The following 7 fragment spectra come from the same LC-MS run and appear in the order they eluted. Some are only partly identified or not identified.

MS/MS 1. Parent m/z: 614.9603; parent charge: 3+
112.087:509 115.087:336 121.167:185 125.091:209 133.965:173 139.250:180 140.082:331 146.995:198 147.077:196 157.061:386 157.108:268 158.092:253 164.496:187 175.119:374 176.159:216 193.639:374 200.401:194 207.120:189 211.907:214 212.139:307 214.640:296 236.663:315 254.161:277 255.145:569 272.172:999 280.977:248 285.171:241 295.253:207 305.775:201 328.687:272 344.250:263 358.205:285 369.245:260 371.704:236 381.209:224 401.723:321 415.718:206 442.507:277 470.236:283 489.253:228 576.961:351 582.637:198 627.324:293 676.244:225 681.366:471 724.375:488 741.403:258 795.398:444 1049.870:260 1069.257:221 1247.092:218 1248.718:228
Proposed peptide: (tmt)-RNS(ph)SSSSSPSERPR (50%); alternatively (tmt)-RNSS(ph)SSSSPSERPR (15%); alternatively (tmt)-RNSSSSSS(ph)PSERPR (15%); alternatively (tmt)-RNSSSS(ph)SSPSERPR (10%)
Peak labels (best match): 112.087 (immonium R-NH3) | 157.108 (y1-H2O) | 158.092 (y1-NH3) | 175.119 (y1) | 193.639 (b1 2+) | 214.640 (y3 2+) | 254.161 (y2-H2O) | 255.145 (y2-NH3) | 272.172 (y2) | 285.171 (b3-H3PO4 2+) | 328.687 (b4-H3PO4 2+) | 415.718 (b6-H3PO4 2+) | 470.236 (int(PSER)) | 627.324 (y5-NH3) | 724.375 (y6-NH3) | 741.403 (y6)

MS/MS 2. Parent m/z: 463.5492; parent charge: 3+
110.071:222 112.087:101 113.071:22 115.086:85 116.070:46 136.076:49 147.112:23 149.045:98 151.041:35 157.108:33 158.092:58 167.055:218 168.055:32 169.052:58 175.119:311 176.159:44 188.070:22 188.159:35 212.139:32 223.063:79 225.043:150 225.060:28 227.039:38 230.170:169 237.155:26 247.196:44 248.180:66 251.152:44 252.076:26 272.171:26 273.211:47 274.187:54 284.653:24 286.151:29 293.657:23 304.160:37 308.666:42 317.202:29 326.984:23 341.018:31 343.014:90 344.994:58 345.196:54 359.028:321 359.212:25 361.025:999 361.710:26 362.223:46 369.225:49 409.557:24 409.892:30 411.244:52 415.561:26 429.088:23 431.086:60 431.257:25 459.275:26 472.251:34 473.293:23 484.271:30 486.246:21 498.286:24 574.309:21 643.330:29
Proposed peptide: (tmt)-DRM(ox)S(ph)YHVR (95%); alternatively (tmt)-DRM(ox)SY(ph)HVR (5%)
Peak labels (best match): 110.071 (immonium H) | 112.087 (immonium R-NH3) | 136.076 (immonium Y) | 157.108 (y1-H2O) | 158.092 (y1-NH3) | 175.119 (y1) | 230.170 (cleaved tag) | 251.152 (b2 2+) | 274.187 (y2) | 317.202 (a1) | 345.196 (b1) | 411.244 (y3) | 484.271 (b2-NH3) | 574.309 (y4) | 643.330 (y5-H3PO4)

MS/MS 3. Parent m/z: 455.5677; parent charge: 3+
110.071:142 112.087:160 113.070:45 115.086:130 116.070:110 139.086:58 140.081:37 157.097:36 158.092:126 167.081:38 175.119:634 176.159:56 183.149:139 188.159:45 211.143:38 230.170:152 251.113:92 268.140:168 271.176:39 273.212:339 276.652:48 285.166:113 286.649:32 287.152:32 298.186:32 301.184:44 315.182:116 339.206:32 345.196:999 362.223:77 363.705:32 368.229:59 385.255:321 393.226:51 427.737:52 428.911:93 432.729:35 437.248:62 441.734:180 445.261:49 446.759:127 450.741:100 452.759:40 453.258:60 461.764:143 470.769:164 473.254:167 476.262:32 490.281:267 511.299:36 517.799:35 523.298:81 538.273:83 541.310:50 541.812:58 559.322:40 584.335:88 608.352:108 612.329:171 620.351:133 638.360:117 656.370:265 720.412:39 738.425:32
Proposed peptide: (tmt)-DQRPSS(ph)PIR (85%); alternatively (tmt)-DQRPS(ph)SPIR (10%)
Peak labels (best match): 112.087 (immonium R-NH3) | 158.092 (y1-NH3) | 175.119 (y1) | 183.149 (int(PI-CO)) | 211.143 (int(PI)) | 230.170 (cleaved tag) | 271.176 (y2-NH3) | 285.166 (int(QR)) | 315.182 (b3 2+) | 345.196 (b1) | 363.705 (b4 2+) | 368.229 (y3-NH3) | 385.255 (y3) | 441.734 (b6-H3PO4 2+) | 445.261 (a2) | 461.764 (y8-H3PO4 2+) | 473.254 (b2) | 541.310 (y5-H3PO4) | 612.329 (b3-NH3) | 638.360 (y6-H3PO4)

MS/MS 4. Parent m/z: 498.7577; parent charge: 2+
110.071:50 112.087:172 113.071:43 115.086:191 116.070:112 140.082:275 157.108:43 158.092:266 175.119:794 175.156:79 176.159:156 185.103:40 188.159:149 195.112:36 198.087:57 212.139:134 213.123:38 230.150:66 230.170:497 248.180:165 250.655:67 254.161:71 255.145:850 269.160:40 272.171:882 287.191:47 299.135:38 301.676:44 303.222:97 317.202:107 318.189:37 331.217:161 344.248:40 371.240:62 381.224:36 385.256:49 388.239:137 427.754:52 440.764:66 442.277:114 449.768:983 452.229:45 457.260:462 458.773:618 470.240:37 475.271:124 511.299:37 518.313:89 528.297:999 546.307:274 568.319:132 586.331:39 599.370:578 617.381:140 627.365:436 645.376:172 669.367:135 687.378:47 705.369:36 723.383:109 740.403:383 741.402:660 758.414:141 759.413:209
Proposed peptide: (tmt)-TGS(ph)AVPR (99%)
Peak labels: 112.087 (immonium R-NH3) | 157.108 (y1-H2O) | 158.092 (y1-NH3) | 175.119 (y1) | 230.170 (cleaved tag) | 254.161 (y2-H2O) | 255.145 (y2-NH3) | 272.171 (y2) | 303.222 (a1) | 331.217 (b1) | 371.240 (y3) | 388.239 (b2) | 442.277 (y4) | 449.768 (precursor-H3PO4 2+) | 457.260 (b3-H3PO4) | 511.299 (y5-H3PO4) | 528.297 (b4-H3PO4) | 568.319 (y6-H3PO4) | 627.365 (b5-H3PO4)

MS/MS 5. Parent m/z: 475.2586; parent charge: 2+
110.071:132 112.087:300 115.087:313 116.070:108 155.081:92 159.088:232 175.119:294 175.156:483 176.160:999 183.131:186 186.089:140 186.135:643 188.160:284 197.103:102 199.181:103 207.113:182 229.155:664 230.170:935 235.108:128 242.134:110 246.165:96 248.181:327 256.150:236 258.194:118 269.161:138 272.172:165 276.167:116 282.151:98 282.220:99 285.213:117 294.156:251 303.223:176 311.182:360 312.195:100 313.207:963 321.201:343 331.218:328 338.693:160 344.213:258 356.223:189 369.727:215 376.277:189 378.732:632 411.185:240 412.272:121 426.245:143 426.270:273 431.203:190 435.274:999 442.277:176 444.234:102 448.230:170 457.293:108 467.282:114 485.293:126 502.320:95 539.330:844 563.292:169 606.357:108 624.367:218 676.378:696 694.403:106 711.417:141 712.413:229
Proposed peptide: (tmt)-GGLGGGM(ox)R (90%)
Peak labels: 112.087 (immonium R-NH3) | 175.119 (y1) | 230.170 (cleaved tag) | 344.213 (b2) | 457.293 (b3)

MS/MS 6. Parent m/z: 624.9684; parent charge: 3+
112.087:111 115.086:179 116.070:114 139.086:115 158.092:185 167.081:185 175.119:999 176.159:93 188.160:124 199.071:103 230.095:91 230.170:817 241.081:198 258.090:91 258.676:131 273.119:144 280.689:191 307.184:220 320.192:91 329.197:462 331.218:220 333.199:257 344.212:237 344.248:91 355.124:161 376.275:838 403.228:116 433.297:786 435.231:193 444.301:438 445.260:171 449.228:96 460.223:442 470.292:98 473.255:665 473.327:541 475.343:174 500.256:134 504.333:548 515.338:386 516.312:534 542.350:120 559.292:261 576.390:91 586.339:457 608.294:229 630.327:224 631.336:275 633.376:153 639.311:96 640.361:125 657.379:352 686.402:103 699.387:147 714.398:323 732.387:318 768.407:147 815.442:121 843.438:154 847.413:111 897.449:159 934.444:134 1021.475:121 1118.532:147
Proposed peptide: (tmt)-RTTS(ph)PSSDTDLLDR (85%); alternatively (tmt)-RTT(ph)SPSSDTDLLDR (10%)
Peak labels (best match): 112.087 (immonium R-NH3) | 158.092 (y1-NH3) | 175.119 (y1) | 230.170 (cleaved tag) | 273.119 (y2-NH3) | 329.197 (b4-H3PO4 2+) | 403.228 (y3) | 470.292 (b2-NH3) | 516.312 (y4) | 631.336 (y5) | 657.379 (b4-H3PO4) | 732.387 (y6) | 847.413 (y7) | 934.444 (y8) | 1021.475 (y9) | 1118.532 (y10)

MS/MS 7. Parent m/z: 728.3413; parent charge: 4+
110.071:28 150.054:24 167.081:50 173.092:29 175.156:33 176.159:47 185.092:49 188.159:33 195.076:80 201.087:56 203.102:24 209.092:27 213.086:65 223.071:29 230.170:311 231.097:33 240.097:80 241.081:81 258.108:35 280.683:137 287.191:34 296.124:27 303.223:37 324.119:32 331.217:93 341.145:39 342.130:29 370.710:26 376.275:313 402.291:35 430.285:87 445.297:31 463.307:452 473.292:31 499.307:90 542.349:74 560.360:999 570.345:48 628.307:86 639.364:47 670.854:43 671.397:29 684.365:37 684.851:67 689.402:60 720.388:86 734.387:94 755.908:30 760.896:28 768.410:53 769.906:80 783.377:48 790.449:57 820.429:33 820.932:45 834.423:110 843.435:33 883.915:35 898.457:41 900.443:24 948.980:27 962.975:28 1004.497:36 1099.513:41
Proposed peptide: (tmt)-TVS(ph)AS(ph)ESEDRLVAEQETEPSK(tmt) (45%); alternatively (tmt)-TVS(ph)ASES(ph)EDRLVAEQETEPSK(tmt) (45%)
Peak labels (best match): 167.081 (int(PS-H2O)) | 173.092 (int(AE-CO)) | 185.092 (int(PS)) | 201.087 (int(AE)) | 203.102 (int(ET-CO)) | 213.086 (int(ET-H2O)) | 230.170 (cleaved tag) | 231.097 (int(ET)) | 240.097 (int(EQ-H2O)) | 258.108 (int(EQ)) | 280.683 (y3 2+) | 303.223 (a1) | 331.217 (b1) | 376.275 (y1) | 402.291 (a2) | 430.285 (b2) | 445.297 (y2-H2O) | 463.307 (y2) | 499.307 (b3-H3PO4) | 542.349 (y3-H2O) | 560.360 (y3) | 570.345 (b4-H3PO4) | 671.397 (y4-H2O) | 689.402 (y4) | 783.377 (b12-H3PO4 2+) | 790.449 (y5)

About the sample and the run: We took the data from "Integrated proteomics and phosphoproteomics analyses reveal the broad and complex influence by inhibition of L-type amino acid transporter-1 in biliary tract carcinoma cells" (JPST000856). Derived from Homo sapiens. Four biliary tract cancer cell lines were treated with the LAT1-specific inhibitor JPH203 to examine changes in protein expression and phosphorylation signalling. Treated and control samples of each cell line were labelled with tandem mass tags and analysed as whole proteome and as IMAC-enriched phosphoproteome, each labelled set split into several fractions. Recorded for this sample: strain: KKU-100; material: biliary tract cancer cells; extract: IMAC phosphopeptide enrichment. The digesting enzyme was trypsin. Instrument used: Q Exactive.